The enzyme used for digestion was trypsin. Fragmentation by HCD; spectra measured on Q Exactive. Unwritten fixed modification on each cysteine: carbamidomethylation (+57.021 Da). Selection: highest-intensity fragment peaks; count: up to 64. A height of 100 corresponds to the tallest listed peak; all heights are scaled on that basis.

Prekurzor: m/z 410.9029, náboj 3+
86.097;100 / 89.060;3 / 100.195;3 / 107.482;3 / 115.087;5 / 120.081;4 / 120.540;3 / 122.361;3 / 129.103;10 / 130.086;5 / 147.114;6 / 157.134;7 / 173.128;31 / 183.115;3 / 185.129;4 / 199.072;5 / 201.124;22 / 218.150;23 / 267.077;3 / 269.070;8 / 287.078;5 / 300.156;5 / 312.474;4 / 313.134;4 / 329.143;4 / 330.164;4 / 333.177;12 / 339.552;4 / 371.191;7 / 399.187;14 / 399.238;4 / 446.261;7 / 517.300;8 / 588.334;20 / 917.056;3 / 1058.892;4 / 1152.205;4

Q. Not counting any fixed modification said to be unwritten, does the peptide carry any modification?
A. Negative.

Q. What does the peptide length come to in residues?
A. 12 residues.

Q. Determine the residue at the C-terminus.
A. Lysine, symbol K.

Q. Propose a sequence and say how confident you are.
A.
1) SIESIIAAIDAK (very strong)

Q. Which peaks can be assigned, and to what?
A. imm. L/I 86.097 | y_1-H2O 129.103 | y_1-NH3 130.086 | y_1 147.114 | int. IA-CO 157.134 | a_2 173.128 | b_2-H2O 183.115 | int. IA 185.129 | b_2 201.124 | y_2 218.150 | int. AID 300.156 | b_3 330.164 | y_3 333.177 | int. AAID 371.191 | b_4-H2O 399.187 | y_8-NH3++ 399.238 | y_4 446.261 | y_5 517.300 | y_6 588.334

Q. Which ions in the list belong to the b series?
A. b2 and b3.